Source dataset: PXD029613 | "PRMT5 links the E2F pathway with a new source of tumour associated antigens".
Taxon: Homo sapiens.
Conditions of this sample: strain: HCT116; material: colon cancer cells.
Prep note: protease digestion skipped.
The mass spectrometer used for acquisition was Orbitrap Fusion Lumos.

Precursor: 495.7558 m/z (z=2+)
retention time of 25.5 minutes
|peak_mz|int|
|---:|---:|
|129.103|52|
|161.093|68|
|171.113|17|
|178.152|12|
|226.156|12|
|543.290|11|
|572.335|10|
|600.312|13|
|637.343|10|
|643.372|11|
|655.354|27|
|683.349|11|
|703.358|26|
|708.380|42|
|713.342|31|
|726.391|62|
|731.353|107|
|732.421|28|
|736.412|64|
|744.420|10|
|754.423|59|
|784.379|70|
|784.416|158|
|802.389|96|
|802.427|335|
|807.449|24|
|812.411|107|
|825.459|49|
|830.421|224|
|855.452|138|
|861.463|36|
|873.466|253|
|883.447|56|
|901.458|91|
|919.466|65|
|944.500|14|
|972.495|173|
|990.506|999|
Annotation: y2 = 161.093, b4 = 543.290, b5 = 600.312, a6 = 703.358, b6-H2O = 713.342, b6 = 731.353, y7 = 732.421, a7 = 802.427, b7-H2O = 812.411, b7 = 830.421, y8 = 861.463, a8 = 873.466, b8-H2O = 883.447, b8 = 901.458, precursor = 990.506
Candidate peptides:
1. EERKGMVAA (99%)
PTMs: none | Molecular formula: C40H71N13O14S | Monoisotopic mass: 989.4964 Da | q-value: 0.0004 | Source protein: Ribosyldihydronicotinamide dehydrogenase [quinone] (NQO2, P16083) | Residues: 199-207 | Observed mass: 989.497 Da